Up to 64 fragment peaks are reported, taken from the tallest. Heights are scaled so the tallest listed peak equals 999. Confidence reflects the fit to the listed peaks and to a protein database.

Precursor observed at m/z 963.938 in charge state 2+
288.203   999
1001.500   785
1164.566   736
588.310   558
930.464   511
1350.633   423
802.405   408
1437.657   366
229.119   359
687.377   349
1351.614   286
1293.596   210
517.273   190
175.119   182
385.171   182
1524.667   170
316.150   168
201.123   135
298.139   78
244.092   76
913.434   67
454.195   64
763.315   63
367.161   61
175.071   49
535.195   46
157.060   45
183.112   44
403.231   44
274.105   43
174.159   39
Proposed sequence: LDSSSSGEYAQDVANDIR
P(correct): 99%
PTMs: none
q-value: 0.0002
Residues the ladder does not order: L1-D2
Peak annotations:
- y1, 175.119
- y2, 288.203
- y3, 403.231
- y4, 517.273
- y5, 588.310
- y6, 687.377
- y7, 802.405
- y8, 930.464
- y9, 1001.500
- y10, 1164.566
- y11, 1293.596
- y12, 1350.633
- y13, 1437.657
- b2, 229.119
- b3, 316.150
- b8, 763.315
- y8-NH3, 913.434
- b3-H2O, 298.139
- b4-H2O, 385.171
- a2, 201.123
- int. SS-H2O, 157.060
- int. SS, 175.071
- int. QD, 244.092
- int. SGE, 274.105

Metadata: The sample was digested using trypsin. The instrument was Q Exactive HF, and the fragmentation method was HCD.